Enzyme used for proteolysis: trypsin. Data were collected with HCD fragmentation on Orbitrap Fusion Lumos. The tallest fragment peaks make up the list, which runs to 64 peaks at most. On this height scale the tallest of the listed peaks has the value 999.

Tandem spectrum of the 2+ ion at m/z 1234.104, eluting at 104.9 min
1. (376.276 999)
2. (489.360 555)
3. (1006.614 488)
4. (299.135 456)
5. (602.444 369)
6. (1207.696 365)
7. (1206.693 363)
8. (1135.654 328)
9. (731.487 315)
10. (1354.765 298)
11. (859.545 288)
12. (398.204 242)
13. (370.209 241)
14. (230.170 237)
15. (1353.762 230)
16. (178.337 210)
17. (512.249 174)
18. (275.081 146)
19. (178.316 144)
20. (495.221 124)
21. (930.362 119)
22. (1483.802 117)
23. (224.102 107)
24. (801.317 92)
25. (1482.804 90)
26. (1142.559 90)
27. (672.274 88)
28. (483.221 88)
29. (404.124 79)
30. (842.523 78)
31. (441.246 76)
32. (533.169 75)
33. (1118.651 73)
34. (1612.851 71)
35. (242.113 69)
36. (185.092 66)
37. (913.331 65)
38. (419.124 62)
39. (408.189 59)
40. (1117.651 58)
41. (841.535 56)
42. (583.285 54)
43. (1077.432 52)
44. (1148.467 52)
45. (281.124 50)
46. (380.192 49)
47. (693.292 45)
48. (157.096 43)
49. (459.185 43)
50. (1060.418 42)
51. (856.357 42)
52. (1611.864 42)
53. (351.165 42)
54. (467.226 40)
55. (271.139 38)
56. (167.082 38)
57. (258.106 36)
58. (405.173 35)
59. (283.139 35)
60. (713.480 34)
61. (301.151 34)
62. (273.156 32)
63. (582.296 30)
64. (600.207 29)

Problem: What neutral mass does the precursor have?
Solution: 2466.193 Da = 2 × (m/z − 1.00728).

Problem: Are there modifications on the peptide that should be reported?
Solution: Modified: yes (acetylation on the N-terminus, carbamidomethylation on C9 and a TMT 6/10/11-plex tag on K20).

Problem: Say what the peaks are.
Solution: 376.276 y1 +K[+229.1629] | 489.360 y2 +L | 602.444 y3 +L | 731.487 y4 +E | 859.545 y5 +Q | 1006.614 y6 +F | 1135.654 y7 +E | 1206.693 y8 +A | 1353.762 y9 +F | 1482.804 y10 +E | 185.092 b2 +[+42.0106]-AA | 483.221 b6 | 856.357 b9 +VNC[+57.0215] | 713.480 y4-H2O | 841.535 y5-H2O | 842.523 y5-NH3 | 1117.651 y7-H2O | 167.082 b2-H2O | 351.165 b4-H2O | 408.189 b5-H2O | 157.096 a2 | 224.102 int PSG-H2O | 242.113 int PSG | 258.106 int QE | 271.139 int GVN | 275.081 int NC[+57.0215] | 299.135 int PSGG | 301.151 int SGGV | 398.204 int PSGGV | 404.124 int NC[+57.0215]E | 419.124 int C[+57.0215]EE | 495.221 int FAEF | 512.249 int PSGGVN | 533.169 int NC[+57.0215]EE | 230.170 tag ion | 1118.651 y7-H2O isotope | 1207.696 y8 isotope | 1354.765 y9 isotope | 1483.802 y10 isotope

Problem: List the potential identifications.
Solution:
- [+42.0106]-AAPSGGVNC[+57.0215]EEFAEFQELLK[+229.1629] [confident, 99%]

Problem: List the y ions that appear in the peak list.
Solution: y1, y2, y3, y4, y5, y6, y7, y8, y9 and y10.